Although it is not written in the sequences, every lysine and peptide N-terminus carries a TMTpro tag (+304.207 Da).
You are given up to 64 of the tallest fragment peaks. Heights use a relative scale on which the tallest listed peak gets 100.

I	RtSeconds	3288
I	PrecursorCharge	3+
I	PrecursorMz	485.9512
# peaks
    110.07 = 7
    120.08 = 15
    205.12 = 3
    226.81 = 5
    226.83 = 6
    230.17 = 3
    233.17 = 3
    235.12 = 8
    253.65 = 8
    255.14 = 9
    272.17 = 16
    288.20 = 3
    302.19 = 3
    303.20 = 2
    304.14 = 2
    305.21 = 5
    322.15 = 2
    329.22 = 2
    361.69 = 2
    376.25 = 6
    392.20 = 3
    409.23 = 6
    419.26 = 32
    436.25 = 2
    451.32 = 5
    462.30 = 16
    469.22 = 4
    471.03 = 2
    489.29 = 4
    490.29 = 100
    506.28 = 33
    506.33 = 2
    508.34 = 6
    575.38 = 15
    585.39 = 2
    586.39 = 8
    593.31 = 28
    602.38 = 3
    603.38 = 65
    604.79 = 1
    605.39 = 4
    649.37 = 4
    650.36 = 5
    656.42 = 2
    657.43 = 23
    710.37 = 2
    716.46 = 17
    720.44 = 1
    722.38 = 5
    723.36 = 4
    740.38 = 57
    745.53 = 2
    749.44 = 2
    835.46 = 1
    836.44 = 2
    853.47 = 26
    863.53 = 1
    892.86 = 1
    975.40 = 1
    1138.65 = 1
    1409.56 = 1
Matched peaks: 110.07 [H immonium]; 120.08 [F immonium]; 205.12 [y3^2+]; 235.12 [PH internal]; 253.65 [y4^2+]; 255.14 [y2-NH3]; 272.17 [y2]; 304.14 [SPH-H2O internal]; 305.21 [cleaved tag]; 322.15 [SPH internal]; 361.69 [y6-H2O^2+]; 392.20 [y3-NH3]; 409.23 [y3]; 419.26 [b1]; 462.30 [a2]; 469.22 [FSPH internal]; 490.29 [b2]; 506.28 [y4]; 575.38 [a3]; 593.31 [y5]; 603.38 [b3]; 716.46 [b4]; 722.38 [y6-H2O]; 723.36 [y6-NH3]; 740.38 [y6]; 835.46 [y7-H2O]; 836.44 [y7-NH3]; 853.47 [y7]; 863.53 [b5]
Rank 1: NAIIFSPHPR [firm]
PTMs: only the fixed ones
Formula: C61[13C]7H107N17[15N]2O16
Precursor mass error: -0.1 ppm
Share of listed intensity explained: 81%

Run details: The peptides come from proteins digested with trypsin. Instrument: Orbitrap Fusion Lumos.